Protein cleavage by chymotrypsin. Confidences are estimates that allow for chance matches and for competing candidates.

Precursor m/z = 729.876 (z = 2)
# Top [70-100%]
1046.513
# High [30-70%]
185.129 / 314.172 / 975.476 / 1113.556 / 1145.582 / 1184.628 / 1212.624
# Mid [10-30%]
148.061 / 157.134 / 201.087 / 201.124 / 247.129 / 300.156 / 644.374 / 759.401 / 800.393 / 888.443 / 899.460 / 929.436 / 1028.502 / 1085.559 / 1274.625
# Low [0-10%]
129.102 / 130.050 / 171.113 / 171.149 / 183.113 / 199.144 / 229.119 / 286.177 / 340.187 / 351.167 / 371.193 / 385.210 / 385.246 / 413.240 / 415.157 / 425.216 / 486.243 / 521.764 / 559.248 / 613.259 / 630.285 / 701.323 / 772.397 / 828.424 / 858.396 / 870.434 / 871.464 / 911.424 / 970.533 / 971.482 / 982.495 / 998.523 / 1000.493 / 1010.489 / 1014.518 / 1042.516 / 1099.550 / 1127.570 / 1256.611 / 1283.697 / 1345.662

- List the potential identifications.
  LAEVASEDRAAVVE [99%]

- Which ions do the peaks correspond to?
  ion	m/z
y1	148.061
y2	247.129
y6	644.374
y7	759.401
y8	888.443
y9	975.476
y10	1046.513
y11	1145.582
y12	1274.625
y13	1345.662
b2	185.129
b3	314.172
b4	413.240
b9	971.482
b9++	486.243
b10	1042.516
b10++	521.764
b11	1113.556
b12	1212.624
y1-H2O	130.050
y2-H2O	229.119
y8-H2O	870.434
y10-H2O	1028.502
y11-H2O	1127.570
y12-H2O	1256.611
a2	157.134
a3	286.177
a4	385.246
a10	1014.518
a11	1085.559
a12	1184.628
int(VA)	171.113
int(VV-CO)	171.149
int(VV)	199.144
int(AE)	201.087
int(AEV)	300.156
int(AEVA)	371.193

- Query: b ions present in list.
  b2, b3, b4, b9, b10, b11 and b12.

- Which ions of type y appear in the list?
  y1, y2, y6, y7, y8, y9, y10, y11, y12 and y13.